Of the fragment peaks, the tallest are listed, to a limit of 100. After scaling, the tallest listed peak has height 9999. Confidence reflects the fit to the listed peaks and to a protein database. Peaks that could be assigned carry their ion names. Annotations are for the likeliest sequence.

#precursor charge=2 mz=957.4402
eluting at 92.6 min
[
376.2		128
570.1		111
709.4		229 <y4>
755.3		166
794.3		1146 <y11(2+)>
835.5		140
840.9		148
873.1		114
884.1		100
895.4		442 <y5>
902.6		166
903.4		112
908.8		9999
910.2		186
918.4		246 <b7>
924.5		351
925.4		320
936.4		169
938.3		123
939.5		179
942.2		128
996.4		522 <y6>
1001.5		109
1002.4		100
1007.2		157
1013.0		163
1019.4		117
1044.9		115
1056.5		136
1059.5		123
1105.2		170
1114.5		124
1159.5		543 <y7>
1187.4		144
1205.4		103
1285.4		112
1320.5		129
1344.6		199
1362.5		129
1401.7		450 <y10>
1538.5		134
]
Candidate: YYWGGQYTWDM[Oxidation]AK[TMT6plex] (0.99)
Elemental formula: C88[13C]4H121N18[15N]O24S; Precursor mass error: +0.1 ppm; Share of listed intensity explained: 19%; Bond coverage: 6 of 12; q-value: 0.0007; Organism: Homo sapiens; Precursor neutral mass: 1912.866 Da; Stretches of unproven order: G4-Q6, D10-K13

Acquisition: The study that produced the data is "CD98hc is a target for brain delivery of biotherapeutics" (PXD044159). The sample was prepared from Homo sapiens. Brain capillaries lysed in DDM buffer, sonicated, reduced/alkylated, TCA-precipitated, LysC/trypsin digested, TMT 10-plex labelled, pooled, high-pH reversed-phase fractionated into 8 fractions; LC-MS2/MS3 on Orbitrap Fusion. Digestion enzyme: trypsin. MS/MS on Orbitrap Fusion, fragmentation by CID. Fragments were measured at unit resolution, so match them within 0.5 m/z.